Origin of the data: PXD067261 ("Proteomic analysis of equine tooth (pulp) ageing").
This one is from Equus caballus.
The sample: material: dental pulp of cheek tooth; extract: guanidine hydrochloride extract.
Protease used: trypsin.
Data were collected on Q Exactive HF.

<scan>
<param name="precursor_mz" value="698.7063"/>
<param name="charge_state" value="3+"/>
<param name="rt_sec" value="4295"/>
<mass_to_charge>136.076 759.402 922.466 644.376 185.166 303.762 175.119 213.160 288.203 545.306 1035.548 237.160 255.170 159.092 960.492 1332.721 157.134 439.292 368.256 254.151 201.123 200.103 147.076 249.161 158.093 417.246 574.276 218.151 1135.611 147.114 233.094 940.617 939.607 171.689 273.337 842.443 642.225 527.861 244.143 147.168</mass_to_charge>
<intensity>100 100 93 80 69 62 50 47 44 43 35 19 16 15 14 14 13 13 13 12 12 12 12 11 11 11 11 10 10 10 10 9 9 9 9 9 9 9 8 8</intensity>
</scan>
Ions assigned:
  136.076 imm Y
  158.093 y1-NH3
  175.119 y1
  185.166 a2
  201.123 internal-TV
  213.160 b2
  288.203 y2
  417.246 y3
  545.306 y4
  644.376 y5
  759.402 y6
  922.466 y7
  960.492 b9
  1035.548 y8
  1332.721 y11
Top candidate: VILGMM(ox)TPTVLYDVQELR
ID confidence: 0.50
Not ruled out: VILGM(ox)MTPTVLYDVQELR - 0.45
Protein's organism: Equus caballus; Measured neutral mass: 2093.097 Da